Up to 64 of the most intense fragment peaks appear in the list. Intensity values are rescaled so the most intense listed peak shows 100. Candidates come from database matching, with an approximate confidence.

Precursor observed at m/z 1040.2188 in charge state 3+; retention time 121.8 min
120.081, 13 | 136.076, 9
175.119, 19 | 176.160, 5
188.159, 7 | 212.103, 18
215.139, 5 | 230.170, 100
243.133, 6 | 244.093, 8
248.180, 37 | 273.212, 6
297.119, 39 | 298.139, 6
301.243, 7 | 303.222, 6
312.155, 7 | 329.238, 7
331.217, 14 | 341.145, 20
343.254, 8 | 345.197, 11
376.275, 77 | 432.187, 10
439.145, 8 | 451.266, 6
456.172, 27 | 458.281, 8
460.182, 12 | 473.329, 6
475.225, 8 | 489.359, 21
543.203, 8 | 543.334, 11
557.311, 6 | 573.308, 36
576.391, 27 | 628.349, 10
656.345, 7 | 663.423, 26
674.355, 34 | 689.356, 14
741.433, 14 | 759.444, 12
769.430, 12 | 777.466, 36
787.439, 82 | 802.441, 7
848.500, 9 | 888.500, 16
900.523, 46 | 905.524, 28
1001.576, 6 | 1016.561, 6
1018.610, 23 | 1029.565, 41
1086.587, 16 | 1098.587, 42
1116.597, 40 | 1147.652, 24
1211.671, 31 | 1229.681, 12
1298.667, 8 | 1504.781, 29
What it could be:
- [+229.1629]-DIDTLIESLPNEDSSIELQNSSLK[+229.1629]	99%
Theoretical neutral mass: 3117.6335 Da
Precursor error: +0.4 ppm
Bond coverage: 17 of 23
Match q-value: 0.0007
Protein: Mediator of RNA polymerase II transcription subunit 21 (MED21, Q9W5P1)
Observed mass: 3117.635 Da
Order taken from the database: P10-I16
What each peak is: tag ion (230.170), b5 (787.439), y1 (376.275), b6 (900.523), b8-H2O (1098.587), b7 (1029.565), b8 (1116.597), y5 (777.466), b3 (573.308), b4 (674.355), b9-H2O (1211.671), y6 (905.524), y3 (576.391), int. PNED (456.172), y4 (663.423), y8 (1147.652), y7 (1018.610), y2 (489.359), int. PNE (341.145), int. PN (212.103), y6-NH3 (888.500), b5-H2O (769.430), a5 (759.444), b9 (1229.681), b1 (345.197), int. NE (244.093), int. PNEDS (543.203), b2 (458.281), b4-H2O (656.345), int. IE (243.133), y7-NH3 (1001.576), int. TL (215.139)

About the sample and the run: The sample derives from Drosophila melanogaster. Sample details: run type: fraction series; strain: w1118; material: thorax (skeletal muscle), male; mixed conditions: age 1 week and 8 weeks; fraction: 11. Digested with trypsin. The instrument was Orbitrap Fusion, and the fragmentation method was HCD.